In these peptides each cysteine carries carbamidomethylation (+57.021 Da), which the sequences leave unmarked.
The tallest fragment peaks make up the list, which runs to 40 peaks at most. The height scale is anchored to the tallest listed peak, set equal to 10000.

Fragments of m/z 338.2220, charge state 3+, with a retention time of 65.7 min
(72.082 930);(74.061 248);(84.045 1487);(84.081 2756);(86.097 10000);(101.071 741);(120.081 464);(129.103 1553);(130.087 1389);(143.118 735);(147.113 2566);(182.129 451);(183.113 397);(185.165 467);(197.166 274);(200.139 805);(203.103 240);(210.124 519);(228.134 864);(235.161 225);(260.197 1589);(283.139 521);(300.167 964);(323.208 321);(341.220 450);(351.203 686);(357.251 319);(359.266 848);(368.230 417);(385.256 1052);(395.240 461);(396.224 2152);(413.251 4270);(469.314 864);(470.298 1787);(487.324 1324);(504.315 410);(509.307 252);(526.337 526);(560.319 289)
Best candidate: KGNLLQVIK, 99%
Modified residues: none
Bond coverage: 6 of 8
From protein: Uridylate kinase (pyrH, P56106)
Position in protein: 222-230
Observed mass: 1011.644 Da
Stretches of unproven order: K1-N3
Annotated peaks:
72.082  immonium V
74.061  y1 2+
84.045  immonium Q-NH3
84.081  immonium K-NH3
86.097  immonium L/I
101.071  immonium Q
129.103  y1-H2O
130.087  y1-NH3
147.113  y1
200.139  internal NL-CO
228.134  internal NL
260.197  y2
283.139  b3-NH3
300.167  b3
341.220  internal NLL
357.251  y6 2+
359.266  y3
368.230  b7-H2O 2+
385.256  a4
395.240  b4-H2O
396.224  b4-NH3
413.251  b4
469.314  y4-H2O
470.298  y4-NH3
487.324  y4
509.307  b5-NH3
526.337  b5

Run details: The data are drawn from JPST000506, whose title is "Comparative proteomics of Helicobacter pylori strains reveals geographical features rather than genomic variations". Recorded for this sample: organism: Helicobacter pylori. The peptides come from proteins digested with trypsin.